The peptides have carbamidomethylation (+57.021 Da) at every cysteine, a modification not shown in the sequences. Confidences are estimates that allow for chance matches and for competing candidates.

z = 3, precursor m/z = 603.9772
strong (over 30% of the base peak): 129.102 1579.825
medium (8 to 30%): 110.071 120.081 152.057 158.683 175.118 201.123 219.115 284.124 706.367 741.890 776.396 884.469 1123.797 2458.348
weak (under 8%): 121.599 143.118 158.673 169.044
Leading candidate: ETPADAEVISHQLMLR, probability 90%
Modifications: none
Monoisotopic mass: 1808.9091 Da
Precursor mass error: +0.4 ppm
Explained intensity: 49%
Backbone bonds with an ion: 5 of 15
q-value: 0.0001
Taxon: Escherichia coli
Residues whose order the peaks leave open: E1-T2, D5-I9, S10-L15
Interpreted peaks:
- 175.118: y1
- 884.469: y7
- 706.367: y12^2+
- 741.890: y13^2+
- 1579.825: y14
- 201.123: internal IS
- 284.124: internal PAD
- 110.071: immonium H

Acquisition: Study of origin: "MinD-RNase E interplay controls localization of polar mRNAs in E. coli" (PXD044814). Source species: Escherichia coli. Sample details: strain: chi1488 (minicell-producing); material: minicells (cell poles); extract: anti-GFP pull-down of MS2-GFP-bound RNA, on-bead tryptic digest. Digestion enzyme: trypsin. Which instrument? Q Exactive Plus. These are deconvoluted peaks, so an ion of higher charge, the precursor included, can appear at its 1+ m/z.